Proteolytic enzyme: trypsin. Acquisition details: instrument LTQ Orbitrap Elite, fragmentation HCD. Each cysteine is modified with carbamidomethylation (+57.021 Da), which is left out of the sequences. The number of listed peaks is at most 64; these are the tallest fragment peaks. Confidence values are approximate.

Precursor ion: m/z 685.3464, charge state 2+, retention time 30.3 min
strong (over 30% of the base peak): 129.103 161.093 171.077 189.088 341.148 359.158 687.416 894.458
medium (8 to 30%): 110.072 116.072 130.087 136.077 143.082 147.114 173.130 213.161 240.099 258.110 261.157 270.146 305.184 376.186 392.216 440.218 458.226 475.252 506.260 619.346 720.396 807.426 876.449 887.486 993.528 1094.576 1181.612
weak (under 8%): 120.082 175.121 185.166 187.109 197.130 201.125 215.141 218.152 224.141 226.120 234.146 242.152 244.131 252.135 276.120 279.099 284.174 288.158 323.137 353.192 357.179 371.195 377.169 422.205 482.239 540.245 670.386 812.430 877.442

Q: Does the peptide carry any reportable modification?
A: No modification to report.

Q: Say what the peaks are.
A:
y1 147.114
y2 218.152
y3 305.184
y4 392.216
y5 506.260
y6 619.346
y7 720.396
y8 807.426
y9 894.458
y10 993.528
y11 1094.576
y12 1181.612
b2 189.088
b3 276.120
b4 377.169
y1-18 129.103
y1-17 130.087
y2-17 201.125
y3-17 288.158
y9-18 876.449
b2-18 171.077
b3-18 258.110
b4-18 359.158
b5-18 458.226
a2 161.093
internal VS 187.109
internal TI-18 197.130
internal TI 215.141

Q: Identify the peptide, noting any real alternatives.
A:
#1 STSTVSSTINSSAK - almost certain, 99%

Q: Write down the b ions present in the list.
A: b2, b3 and b4.

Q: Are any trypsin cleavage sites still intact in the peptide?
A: No site was missed.

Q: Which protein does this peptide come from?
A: ABC1 atypical kinase-like domain-containing protein (CAALFM_C501490CA, A0A1D8PN63), residues 52 to 65.

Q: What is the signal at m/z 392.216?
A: Assignment for m/z 392.216: y4, i.e. the last 4 residues (SSAK), charge 1+.